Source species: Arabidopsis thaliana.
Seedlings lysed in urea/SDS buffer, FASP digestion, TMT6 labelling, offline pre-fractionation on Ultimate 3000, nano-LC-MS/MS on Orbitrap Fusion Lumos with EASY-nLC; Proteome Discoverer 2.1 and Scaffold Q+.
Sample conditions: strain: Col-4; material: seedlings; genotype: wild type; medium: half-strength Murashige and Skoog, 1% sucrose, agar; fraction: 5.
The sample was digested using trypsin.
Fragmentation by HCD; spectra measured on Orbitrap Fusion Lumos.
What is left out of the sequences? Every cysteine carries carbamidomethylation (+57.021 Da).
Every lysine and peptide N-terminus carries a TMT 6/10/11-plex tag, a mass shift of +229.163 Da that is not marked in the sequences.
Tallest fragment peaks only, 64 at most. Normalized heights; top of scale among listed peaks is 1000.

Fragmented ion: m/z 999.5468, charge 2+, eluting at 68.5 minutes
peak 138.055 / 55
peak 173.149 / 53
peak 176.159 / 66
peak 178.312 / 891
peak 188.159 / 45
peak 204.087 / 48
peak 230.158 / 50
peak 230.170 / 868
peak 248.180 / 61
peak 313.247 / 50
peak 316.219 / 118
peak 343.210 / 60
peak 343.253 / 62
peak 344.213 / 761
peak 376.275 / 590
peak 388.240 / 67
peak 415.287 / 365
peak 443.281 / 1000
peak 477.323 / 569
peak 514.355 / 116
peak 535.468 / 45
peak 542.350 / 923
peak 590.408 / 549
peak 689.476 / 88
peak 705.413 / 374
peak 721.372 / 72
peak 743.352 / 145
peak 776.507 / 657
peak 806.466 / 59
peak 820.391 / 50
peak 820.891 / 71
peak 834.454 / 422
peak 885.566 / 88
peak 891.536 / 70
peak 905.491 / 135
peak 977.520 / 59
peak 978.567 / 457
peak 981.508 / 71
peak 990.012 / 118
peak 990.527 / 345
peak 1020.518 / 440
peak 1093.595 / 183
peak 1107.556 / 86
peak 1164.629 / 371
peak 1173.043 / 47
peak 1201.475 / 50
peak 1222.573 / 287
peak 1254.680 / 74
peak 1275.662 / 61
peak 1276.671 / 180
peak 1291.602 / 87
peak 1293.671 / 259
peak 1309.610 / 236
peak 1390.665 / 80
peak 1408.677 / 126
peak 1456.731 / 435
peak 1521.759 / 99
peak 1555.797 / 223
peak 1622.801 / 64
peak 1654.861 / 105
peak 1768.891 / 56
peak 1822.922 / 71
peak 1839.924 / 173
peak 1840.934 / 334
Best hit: NVVYEADSDSVLTK (0.99)
Modified residues: only the fixed ones
Calculated mass: 1997.0723 Da
Cleavages seen: 13 of 13
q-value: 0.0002
Protein match: SufE-like protein 1, chloroplastic/mitochondrial (SUFE1, Q84W65)
Organism: Arabidopsis thaliana
Precursor neutral mass: 1997.079 Da
Order taken from the database: none
Peaks accounted for: {"intact tag": 230.17, "a1": 316.22, "b1": 344.21, "y1": 376.28, "a2": 415.29, "b2": 443.28, "y2": 477.32, "a3": 514.36, "b3": 542.35, "y3": 590.41, "y4": 689.48, "b4": 705.41, "y5": 776.51, "b5": 834.45, "y6": 891.54, "b6": 905.49, "y7": 978.57, "precursor-H2O^2+": 990.53, "b7": 1020.52, "y8": 1093.60, "b8": 1107.56, "y9": 1164.63, "b9": 1222.57, "y10-H2O": 1275.66, "b10-H2O": 1291.60, "y10": 1293.67, "b10": 1309.61, "b11-H2O": 1390.67, "b11": 1408.68, "y11": 1456.73, "b12": 1521.76, "y12": 1555.80, "b13": 1622.80, "y13": 1654.86}